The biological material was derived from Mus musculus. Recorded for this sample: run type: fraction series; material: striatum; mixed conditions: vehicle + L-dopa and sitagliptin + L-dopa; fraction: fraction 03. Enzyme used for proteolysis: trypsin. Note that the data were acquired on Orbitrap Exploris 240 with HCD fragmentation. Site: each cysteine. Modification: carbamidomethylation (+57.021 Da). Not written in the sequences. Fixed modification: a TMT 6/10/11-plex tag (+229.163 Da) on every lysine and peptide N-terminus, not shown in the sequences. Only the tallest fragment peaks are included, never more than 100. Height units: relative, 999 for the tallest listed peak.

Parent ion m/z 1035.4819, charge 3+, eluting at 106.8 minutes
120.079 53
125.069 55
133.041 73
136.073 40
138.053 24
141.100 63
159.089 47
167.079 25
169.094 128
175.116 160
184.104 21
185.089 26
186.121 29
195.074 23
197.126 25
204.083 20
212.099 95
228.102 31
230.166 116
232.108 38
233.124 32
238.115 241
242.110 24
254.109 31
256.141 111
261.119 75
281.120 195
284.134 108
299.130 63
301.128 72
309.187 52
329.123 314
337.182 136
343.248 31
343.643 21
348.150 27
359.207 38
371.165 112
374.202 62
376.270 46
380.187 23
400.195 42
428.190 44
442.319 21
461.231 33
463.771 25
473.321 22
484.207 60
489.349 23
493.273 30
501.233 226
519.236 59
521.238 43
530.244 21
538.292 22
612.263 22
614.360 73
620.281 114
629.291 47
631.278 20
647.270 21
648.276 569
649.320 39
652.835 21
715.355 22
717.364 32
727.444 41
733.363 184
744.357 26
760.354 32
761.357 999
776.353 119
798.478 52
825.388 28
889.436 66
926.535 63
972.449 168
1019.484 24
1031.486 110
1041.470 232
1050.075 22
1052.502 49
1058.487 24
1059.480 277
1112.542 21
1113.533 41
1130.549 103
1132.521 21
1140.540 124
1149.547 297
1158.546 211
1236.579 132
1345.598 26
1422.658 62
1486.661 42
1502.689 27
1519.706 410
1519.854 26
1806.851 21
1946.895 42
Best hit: ECELPNSVPACVPWSPYLFQPNDR (99%)
Mods: only the fixed ones; Chemical formula: C136[13C]4H207N34[15N]O41S2; Intensity explained: 81%; Protein: Complement factor I (Cfi, Q61129); Protein positions: 463-486; Organism: Mus musculus; Residues the ladder does not order: P5-N6, P9-C11, P21-D23
Peak labels:
120.079,imm F
133.041,imm C(cam)
136.073,imm Y
141.100,int. PA-CO
159.089,imm W
167.079,int. SP-H2O
169.094,int. PA
175.116,y1
184.104,int. PN-CO
185.089,int. SP
197.126,int. VP
212.099,int. PN
230.166,tag ion
233.124,int. PY-CO
256.141,int. PW-CO
261.119,int. PY
281.120,int. PNS-H2O
284.134,int. PW
299.130,int. PNS
329.123,int. PAC
348.150,int. SPY
359.207,b1
371.165,int. PWS
374.202,int. PYL
428.190,int. VPAC
461.231,int. SPYL
484.207,y4-NH3
501.233,y4
519.236,b2
612.263,y5-NH3
620.281,a3
629.291,y5
631.278,int. PWSPY
648.276,b3
649.320,int. PYLFQ
733.363,a4
744.357,int. PWSPYL
760.354,y12²⁺
761.357,b4
776.353,y6
889.436,y7
972.449,b6
1031.486,a7
1041.470,b7-H2O
1052.502,y8
1058.487,y18-NH3²⁺
1059.480,b7
1130.549,a8
1132.521,y9-NH3
1140.540,b8-H2O
1149.547,y9
1158.546,b8
1236.579,y10
1422.658,y11
1486.661,b11
1502.689,y12-NH3
1519.706,y12
1946.895,y16